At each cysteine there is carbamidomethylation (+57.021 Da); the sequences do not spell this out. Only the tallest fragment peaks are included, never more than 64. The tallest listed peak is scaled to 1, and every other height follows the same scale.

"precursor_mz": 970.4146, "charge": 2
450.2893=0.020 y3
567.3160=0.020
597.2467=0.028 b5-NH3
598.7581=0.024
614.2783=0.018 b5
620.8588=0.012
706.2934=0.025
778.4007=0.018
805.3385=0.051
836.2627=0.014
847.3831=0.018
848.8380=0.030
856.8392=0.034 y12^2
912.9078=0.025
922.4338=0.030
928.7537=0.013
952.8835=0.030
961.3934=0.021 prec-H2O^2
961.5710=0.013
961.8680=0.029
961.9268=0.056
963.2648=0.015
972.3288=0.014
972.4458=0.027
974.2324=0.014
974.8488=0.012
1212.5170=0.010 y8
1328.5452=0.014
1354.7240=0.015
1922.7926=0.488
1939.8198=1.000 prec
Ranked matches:
1. QVQEENFEY[Phospho]QDFKR | 90%
Modifications: phosphorylation on Y9
Elemental formula: C82H119N22O31P
Error: -0.1 ppm
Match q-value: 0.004
From protein: Kinesin-like protein KIF14 (KIF14, Q15058)
Protein's organism: Homo sapiens
Measured neutral mass: 1938.815 Da
Order taken from the database: Q1-V2, Q3-E5, F7-D11, F12-R14

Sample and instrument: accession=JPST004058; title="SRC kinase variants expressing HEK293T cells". The biological material was derived from Homo sapiens. Conditions of this sample: strain: HEK293T; material: cell lysate; extract: TiO2 phosphopeptide enrichment. enzyme=trypsin.